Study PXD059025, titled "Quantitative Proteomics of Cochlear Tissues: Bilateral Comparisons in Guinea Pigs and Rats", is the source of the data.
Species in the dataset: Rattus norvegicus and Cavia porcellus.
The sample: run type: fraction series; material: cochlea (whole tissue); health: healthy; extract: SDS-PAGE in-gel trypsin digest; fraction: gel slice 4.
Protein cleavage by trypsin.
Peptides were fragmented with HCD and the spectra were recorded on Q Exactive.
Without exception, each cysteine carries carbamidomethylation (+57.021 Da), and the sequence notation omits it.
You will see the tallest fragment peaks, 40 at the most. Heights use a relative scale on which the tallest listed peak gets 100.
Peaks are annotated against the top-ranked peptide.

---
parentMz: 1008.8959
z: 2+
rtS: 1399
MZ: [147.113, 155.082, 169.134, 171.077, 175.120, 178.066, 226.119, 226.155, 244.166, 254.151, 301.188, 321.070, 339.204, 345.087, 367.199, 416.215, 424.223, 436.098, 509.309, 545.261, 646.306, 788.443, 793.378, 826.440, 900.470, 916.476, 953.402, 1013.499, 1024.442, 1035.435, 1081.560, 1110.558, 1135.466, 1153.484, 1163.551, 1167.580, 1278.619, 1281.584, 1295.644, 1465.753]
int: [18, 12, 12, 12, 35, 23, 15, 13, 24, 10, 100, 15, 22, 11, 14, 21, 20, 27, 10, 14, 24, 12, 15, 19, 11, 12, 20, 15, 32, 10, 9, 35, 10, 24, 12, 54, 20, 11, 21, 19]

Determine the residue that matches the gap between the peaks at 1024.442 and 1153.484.
Observed 129.042, residue mass 129.043, matched to glutamate (E).

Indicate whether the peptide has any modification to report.
Negative.

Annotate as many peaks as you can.
147.113,y(1) +K
244.166,y(2) +P
301.188,y(3) +G
416.215,y(4) +D
545.261,y(5) +E
646.306,y(6) +T
793.378,y(7) +F
953.402,y(8) +C
1024.442,y(9) +A
1153.484,y(10) +E
1281.584,y(11) +K
321.070,b(2) +CC
436.098,b(3) +D
226.155,y(2)-H2O
1135.466,y(10)-H2O
155.082,internal GP

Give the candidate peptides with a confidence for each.
CCDADNKEACFTEDGPK - confident, 99%

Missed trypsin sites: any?
Missed after K7; count 1.

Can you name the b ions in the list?
b2 and b3.

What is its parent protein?
Albumin (ALB, Q6WDN9, Cavia porcellus), residues 582 to 598.